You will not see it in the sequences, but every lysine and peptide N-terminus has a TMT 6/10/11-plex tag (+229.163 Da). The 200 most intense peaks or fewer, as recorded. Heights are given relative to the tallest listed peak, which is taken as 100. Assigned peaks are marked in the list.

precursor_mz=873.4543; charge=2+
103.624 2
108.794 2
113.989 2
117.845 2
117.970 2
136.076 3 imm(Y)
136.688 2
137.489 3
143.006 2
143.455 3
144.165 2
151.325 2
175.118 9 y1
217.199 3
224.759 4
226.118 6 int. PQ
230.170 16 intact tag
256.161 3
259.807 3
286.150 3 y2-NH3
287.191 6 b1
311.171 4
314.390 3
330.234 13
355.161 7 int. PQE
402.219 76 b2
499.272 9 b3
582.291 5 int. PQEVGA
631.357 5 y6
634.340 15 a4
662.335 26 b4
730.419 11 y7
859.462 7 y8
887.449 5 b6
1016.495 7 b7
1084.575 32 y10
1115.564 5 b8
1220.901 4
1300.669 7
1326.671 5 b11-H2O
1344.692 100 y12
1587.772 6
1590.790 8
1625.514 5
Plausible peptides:
1) GDPYPQEVGATVQR 99%
Modifications: only the fixed ones | Elemental formula: C73[13C]4H121N20[15N]O25 | Calculated monoisotopic mass: 1744.8947 Da | Error: -0.4 ppm | Explained intensity: 80% | Bond coverage: 8 of 13 | Observed mass: 1744.894 Da

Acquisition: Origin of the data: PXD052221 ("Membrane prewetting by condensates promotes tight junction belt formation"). The sample is from Canis lupus familiaris. Sample details: strain: MDCK-II. The enzyme used for digestion was trypsin. The mass spectrometer was Orbitrap Fusion Lumos.